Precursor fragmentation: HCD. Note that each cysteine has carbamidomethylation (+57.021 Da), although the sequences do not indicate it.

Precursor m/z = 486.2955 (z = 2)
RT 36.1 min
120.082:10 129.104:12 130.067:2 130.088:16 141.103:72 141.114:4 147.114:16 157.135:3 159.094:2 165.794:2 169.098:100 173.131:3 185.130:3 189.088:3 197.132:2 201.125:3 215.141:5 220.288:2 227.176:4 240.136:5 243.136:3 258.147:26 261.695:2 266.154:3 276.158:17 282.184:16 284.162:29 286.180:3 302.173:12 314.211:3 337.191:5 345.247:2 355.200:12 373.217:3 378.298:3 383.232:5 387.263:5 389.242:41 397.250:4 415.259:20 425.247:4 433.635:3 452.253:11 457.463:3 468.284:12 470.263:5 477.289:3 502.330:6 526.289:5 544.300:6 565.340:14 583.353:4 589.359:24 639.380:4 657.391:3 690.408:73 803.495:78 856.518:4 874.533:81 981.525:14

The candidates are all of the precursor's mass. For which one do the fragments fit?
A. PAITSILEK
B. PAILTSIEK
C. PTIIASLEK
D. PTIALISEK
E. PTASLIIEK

Best fit: A
Tally of matched b and y ions: 13 for A, 9 for B, 5 for C, 5 for D and 7 for E.

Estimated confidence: secure
Annotation:
- b2, 169.098
- y8, 874.533
- y7, 803.495
- y6, 690.408
- a2, 141.103
- y3, 389.242
- internal ITS-18, 284.162
- y2-18, 258.147
- y5, 589.359
- internal ITSI, 415.259
- y2, 276.158
- b3, 282.184
- y1, 147.114
- y1-17, 130.088
- b6-18, 565.340
- internal ITS, 302.173
- y1-18, 129.104
- b5-18, 452.253
- y4, 502.330
- b5, 470.263
- internal IT, 215.141
- b4, 383.232
- y6-17^2, 337.191
- b6, 583.353
- y8-18, 856.518
- internal IL, 227.176
- internal LE, 243.136
- y5-18^2, 286.180
- p-18^2, 477.289
- internal SI-28, 173.131
- internal AI-28, 157.135
- internal TS, 189.088
- internal SIL, 314.211
- internal SI, 201.125
- internal AI, 185.130
- internal IT-18, 197.132